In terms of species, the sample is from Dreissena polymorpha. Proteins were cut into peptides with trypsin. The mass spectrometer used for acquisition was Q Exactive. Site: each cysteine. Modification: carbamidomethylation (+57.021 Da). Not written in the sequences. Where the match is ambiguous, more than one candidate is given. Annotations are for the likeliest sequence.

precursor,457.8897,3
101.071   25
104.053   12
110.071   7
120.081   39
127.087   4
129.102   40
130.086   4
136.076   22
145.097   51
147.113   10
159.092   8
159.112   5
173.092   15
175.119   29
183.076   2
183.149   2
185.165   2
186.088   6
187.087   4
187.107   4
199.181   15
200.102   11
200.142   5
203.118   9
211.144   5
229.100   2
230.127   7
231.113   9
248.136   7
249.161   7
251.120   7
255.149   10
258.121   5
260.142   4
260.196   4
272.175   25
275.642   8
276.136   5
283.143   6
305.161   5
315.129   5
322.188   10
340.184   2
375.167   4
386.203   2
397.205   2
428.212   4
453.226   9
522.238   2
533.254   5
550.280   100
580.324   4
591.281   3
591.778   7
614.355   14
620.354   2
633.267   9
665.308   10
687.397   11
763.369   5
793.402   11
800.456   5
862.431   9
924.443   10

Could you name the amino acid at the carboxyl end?
R, that is, arginine.

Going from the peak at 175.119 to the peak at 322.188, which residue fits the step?
The gap is 147.069, which matches phenylalanine (F), residue mass 147.068.

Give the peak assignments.
* 175.119 = y1
* 322.188 = y2
* 453.226 = y3
* 550.280 = y4
* 275.642 = y4++
* 665.308 = y5
* 793.402 = y6
* 397.205 = y6++
* 924.443 = y7
* 173.092 = b2
* 305.161 = y2-NH3
* 533.254 = y4-NH3
* 591.281 = y9-H2O++
* 591.778 = y9-NH3++
* 283.143 = b3-H2O
* 145.097 = a2
* 200.102 = int(AQ)
* 229.100 = int(PM)
* 260.142 = int(MK)
* 276.136 = int(QF)
* 375.167 = int(MKD)
* 522.238 = int(FMKD)
* 101.071 = Imm-Q
* 104.053 = Imm-M
* 120.081 = Imm-F

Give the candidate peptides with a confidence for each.
1. TAQFMKDPMFR: 99%

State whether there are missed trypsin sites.
Yes; the enzyme missed 1, after K6.

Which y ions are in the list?
y1, y2, y3, y4, y5, y6 and y7.

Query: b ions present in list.
b2.